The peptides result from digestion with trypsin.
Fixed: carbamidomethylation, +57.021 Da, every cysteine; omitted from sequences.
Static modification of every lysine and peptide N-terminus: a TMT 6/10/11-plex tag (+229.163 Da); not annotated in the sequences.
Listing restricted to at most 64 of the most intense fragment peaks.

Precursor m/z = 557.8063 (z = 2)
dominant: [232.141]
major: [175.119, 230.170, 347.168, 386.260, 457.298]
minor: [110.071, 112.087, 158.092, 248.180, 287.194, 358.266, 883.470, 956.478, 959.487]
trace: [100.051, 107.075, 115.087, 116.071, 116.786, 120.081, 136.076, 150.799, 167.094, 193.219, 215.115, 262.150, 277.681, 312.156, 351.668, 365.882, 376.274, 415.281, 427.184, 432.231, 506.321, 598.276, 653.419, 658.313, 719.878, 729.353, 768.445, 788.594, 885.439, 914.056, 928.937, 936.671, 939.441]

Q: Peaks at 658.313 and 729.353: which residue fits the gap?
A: It works out to 71.040, which fits alanine (A) (residue mass 71.037).

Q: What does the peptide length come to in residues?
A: It has 9 residues.

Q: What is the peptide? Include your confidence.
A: GVAPVDDGR
Probability correct: 0.99

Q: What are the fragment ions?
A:
112.09	imm R-NH3
158.09	y1-NH3
175.12	y1
215.12	y2-NH3
230.17	whole tag
232.14	y2
287.19	b1
312.16	internal PVD
347.17	y3
358.27	a2
386.26	b2
427.18	internal PVDD
457.30	b3
653.42	b5
658.31	y6
729.35	y7
768.45	b6
883.47	b7

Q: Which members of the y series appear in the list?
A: y1, y2, y3, y6 and y7.

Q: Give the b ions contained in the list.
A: b1, b2, b3, b5, b6 and b7.

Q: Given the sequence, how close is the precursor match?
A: The calculated m/z is 557.8063, so the error is -0.1 ppm.